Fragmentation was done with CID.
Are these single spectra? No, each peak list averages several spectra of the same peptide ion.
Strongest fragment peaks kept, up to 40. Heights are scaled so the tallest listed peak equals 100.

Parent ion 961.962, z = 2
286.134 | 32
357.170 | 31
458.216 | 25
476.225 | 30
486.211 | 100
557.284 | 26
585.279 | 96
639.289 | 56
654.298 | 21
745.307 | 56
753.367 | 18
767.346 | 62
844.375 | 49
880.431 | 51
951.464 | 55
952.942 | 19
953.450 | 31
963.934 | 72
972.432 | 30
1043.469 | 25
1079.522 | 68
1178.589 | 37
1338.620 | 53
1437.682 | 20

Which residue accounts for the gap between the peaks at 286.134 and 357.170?
Peak-to-peak difference 71.036; matches alanine (A), residue mass 71.037.

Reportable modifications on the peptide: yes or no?
Yes; carbamidomethylation on C7.

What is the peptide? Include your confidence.
ADVAEVC(cam)VQALQYEEAK
Confidence: almost certain
Close rivals: n/a

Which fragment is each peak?
mz,ion
476.225,y4
639.289,y5
767.346,y6
880.431,y7
951.464,y8
1079.522,y9
1178.589,y10
1338.620,y11
1437.682,y12
286.134,b3
357.170,b4
486.211,b5
585.279,b6
745.307,b7
844.375,b8
972.432,b9
1043.469,b10
458.216,y4-H2O
557.284,a6
952.942,precursor-H2O++
953.450,precursor-H2O++ isotope